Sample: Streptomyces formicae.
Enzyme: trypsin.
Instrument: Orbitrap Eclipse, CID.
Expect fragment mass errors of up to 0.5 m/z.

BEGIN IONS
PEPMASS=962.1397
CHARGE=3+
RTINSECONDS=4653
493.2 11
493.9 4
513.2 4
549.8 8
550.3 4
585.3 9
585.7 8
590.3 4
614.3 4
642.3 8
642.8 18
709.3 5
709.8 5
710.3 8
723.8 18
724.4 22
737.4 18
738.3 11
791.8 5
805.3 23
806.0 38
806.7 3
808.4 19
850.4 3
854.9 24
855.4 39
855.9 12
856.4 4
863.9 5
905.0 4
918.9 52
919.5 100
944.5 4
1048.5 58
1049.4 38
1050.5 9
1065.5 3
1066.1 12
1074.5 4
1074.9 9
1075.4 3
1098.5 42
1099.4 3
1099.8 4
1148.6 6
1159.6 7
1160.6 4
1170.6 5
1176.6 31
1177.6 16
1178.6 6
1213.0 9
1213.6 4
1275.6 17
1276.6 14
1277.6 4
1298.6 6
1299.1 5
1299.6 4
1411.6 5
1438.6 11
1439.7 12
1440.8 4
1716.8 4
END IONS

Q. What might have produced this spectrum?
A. {"(+304.21)-IEHDGELAGGYYVQPTIFEGDNR": "99%"}

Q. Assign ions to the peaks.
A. 590.3 = y5, 737.4 = y6, 850.4 = y7, 1048.5 = y9, 1176.6 = y10, 1275.6 = y11, 1438.6 = y12, 493.2 = b6++, 1098.5 = b7, 549.8 = b7++, 585.3 = b8++, 642.8 = b10++, 723.8 = b11++, 805.3 = b12++, 855.4 = b13++, 918.9 = b14++, 1074.9 = b17++, 1148.6 = b18++, 1213.0 = b19++, 1298.6 = b21++, 1159.6 = y10-NH3, 1065.5 = b17-H2O++, 738.3 = y6 isotope, 1049.4 = y9 isotope, 1099.4 = b7 isotope, 1177.6 = y10 isotope, 1276.6 = y11 isotope, 1439.7 = y12 isotope

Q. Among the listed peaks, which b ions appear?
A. b6, b7, b8, b10, b11, b12, b13, b14, b17, b18, b19 and b21.

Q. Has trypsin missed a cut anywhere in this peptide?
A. No missed sites.